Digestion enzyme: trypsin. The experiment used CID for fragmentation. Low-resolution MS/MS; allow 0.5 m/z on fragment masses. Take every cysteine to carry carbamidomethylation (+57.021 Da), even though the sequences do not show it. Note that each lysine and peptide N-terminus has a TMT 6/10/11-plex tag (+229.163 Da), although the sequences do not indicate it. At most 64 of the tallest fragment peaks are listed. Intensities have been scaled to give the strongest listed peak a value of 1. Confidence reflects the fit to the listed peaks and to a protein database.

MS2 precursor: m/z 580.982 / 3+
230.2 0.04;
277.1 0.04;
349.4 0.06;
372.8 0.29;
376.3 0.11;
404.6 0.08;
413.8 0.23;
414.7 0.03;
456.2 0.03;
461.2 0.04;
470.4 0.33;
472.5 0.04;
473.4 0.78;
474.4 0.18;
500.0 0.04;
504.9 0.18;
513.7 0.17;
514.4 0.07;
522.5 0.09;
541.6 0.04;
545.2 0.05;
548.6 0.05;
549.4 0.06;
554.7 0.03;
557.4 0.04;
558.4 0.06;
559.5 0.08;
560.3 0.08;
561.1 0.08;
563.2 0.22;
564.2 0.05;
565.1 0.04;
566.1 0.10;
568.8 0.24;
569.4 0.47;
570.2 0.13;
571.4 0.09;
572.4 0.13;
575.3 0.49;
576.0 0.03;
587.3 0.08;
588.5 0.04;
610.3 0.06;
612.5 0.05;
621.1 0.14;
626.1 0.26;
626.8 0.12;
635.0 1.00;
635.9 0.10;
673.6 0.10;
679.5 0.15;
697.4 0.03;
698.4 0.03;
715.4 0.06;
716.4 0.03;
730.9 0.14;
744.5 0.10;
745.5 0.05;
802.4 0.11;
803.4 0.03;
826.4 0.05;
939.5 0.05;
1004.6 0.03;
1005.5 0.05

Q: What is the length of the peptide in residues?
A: Residue count: 12.

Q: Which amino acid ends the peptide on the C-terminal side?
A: Lysine [K].

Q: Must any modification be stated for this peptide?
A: No.

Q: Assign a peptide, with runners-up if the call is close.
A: AGDHSELSQNPK (confidence 0.99)

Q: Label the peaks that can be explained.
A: y1 = 376.3, b6++ = 413.8, b7++ = 470.4, y2 = 473.4, y2 isotope = 474.4, b8-H2O++ = 504.9, b9-H2O++ = 568.8, y3-H2O = 569.4, y3-H2O isotope = 570.2, precursor-H2O+++ = 575.3, y3 = 587.3, b4 = 610.3, y9++ or b10++ = 635.0, b5-H2O = 679.5, b5 = 697.4, y4-NH3 = 698.4, y4 = 715.4, y4 isotope = 716.4, y5 = 802.4, y5 isotope = 803.4, b6 = 826.4, b7 = 939.5

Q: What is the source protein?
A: CMRF35-like molecule 8 (CD300A, Q9UGN4), residues 210 to 221.

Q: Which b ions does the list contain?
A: b4, b5, b6 and b7.

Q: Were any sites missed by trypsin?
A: None present.